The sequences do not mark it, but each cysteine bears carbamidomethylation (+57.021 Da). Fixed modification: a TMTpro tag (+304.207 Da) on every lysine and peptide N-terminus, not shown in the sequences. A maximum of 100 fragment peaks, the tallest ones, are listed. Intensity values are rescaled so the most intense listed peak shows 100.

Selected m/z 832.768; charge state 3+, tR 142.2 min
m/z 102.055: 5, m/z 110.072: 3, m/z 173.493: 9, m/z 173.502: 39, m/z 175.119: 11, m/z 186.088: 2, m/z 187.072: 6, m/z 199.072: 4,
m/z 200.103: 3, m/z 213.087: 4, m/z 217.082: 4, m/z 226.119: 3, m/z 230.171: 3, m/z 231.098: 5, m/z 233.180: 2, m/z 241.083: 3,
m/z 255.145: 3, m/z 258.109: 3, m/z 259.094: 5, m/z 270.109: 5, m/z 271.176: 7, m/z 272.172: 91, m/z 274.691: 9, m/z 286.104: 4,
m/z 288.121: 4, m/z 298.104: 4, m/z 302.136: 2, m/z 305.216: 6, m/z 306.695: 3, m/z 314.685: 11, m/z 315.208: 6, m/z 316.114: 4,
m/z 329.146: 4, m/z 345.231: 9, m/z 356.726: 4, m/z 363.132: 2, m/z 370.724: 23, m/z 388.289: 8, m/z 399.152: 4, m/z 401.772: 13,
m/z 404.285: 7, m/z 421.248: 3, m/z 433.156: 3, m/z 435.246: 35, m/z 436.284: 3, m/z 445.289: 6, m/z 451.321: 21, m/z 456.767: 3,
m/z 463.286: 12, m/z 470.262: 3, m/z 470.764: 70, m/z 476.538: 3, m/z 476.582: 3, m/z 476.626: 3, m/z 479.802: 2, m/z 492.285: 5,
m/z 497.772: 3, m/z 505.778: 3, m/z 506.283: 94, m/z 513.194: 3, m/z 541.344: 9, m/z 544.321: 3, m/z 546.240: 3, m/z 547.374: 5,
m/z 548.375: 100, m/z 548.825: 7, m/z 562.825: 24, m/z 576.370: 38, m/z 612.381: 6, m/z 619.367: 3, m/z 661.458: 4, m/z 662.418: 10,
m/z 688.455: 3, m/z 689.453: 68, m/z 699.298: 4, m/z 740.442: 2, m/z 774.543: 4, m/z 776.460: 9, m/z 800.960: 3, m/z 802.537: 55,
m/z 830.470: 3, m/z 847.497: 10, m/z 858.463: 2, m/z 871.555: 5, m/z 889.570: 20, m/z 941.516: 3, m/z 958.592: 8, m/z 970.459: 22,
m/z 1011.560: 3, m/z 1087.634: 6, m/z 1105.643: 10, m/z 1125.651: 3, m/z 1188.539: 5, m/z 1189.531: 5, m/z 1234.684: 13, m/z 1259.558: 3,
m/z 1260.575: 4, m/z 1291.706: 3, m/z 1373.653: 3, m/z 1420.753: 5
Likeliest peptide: VHAQEAAIIASMPGAQETDPR, secure
PTMs: only the fixed ones | Formula: C100[13C]7H175N29[15N]2O35S | Matched intensity: 39% | Cleavages seen: 13 of 20 | Neutral mass: 2495.282 Da | Order taken from the database: S11-M12, P13-D19
Peak identities: 102.055 = imm. E | 110.072 = imm. H | 175.119 = y1 | 226.119 = int PGA | 255.145 = y2-NH3 | 271.176 = b2++ | 272.172 = y2 | 305.216 = whole tag | 306.695 = b3++ | 329.146 = int AQE | 370.724 = b4++ | 404.285 = b1 | 435.246 = b5++ | 470.764 = b6++ | 497.772 = b7-NH3++ | 506.283 = b7++ | 541.344 = b2 | 562.825 = b8++ | 612.381 = b3 | 619.367 = b9++ | 740.442 = b4 | 970.459 = y9 | 1011.560 = b7 | 1188.539 = y11
Likely interfering peptide: GTILISSEEGETEANNPK, 3+, precursor 833.12. Ions: 451.321 = y1 | 463.286 = b2 | 548.375 = y2 | 576.370 = b3 | 662.418 = y3 | 689.453 = b4 | 776.460 = y4 | 802.537 = b5 | 847.497 = y5 | 889.570 = b6 | 1105.643 = b8 | 1234.684 = b9 | 1291.706 = b10 | 1420.753 = b11

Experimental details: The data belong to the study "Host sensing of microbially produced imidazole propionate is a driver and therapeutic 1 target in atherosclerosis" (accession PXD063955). The biological source of the sample is Mus musculus. Proteins were proteolysed with trypsin. These are HCD spectra acquired on Orbitrap Fusion.